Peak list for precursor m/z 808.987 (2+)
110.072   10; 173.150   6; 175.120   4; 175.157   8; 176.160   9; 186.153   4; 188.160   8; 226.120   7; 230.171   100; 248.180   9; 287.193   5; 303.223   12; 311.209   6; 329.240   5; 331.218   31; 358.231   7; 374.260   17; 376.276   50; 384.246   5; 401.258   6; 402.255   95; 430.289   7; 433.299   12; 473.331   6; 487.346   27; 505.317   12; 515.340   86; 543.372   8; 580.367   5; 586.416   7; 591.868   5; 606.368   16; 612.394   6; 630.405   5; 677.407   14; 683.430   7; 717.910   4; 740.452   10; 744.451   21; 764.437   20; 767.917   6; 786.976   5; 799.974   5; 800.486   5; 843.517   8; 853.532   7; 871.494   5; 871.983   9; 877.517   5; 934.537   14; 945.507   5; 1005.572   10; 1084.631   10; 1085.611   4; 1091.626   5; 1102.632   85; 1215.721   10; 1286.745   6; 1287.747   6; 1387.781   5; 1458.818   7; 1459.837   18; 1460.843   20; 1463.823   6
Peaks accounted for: y1 +K[+229.1629] (376.276), y2 +E (505.317), y3 +T (606.368), y4 +A (677.407), y5 +S (764.437), y6 +L (877.517), y7 +G (934.537), y8 +A (1005.572), y9 +P (1102.632), y10 +L (1215.721), y11 +A (1286.745), b1 +[+229.1629]-T (331.218), b2 +A (402.255), b3 +L (515.340), b4 +P (612.394), b5 +A (683.430), b6 +G (740.452), b7 +L (853.532), y9-18 (1084.631), y9-17 (1085.611), b2-18 (384.246), a1 (303.223), a2 (374.260), a3 (487.346), parent-18^2 (799.974), int. PAG (226.120), intact tag (230.171), y11 13C (1287.747)
Best candidate: [+229.1629]-TALPAGLSATEK[+229.1629]
ID confidence: near certain, 99%
Modifications: a TMT 6/10/11-plex tag on the N-terminus and a TMT 6/10/11-plex tag on K12
Formula: C66[13C]8H127N15[15N]2O22
Calculated mass: 1615.9551 Da
Intensity explained: 72%
From protein: Coiled-coil domain-containing protein 93 (CCDC93, Q567U6)
Protein positions: 225-236
Protein's organism: Homo sapiens
Measured neutral mass: 1615.959 Da
Stretches of unproven order: none

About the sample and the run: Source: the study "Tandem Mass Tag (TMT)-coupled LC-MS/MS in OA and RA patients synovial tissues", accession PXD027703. Source organism: Homo sapiens. Recorded for this sample: run type: fraction series; material: synovial tissue; mixed groups: rheumatoid arthritis pools and osteoarthritis pools; extract: high pH reversed-phase peptide fraction. Protein digestion was performed with trypsin. Fragmentation by HCD; spectra measured on Q Exactive.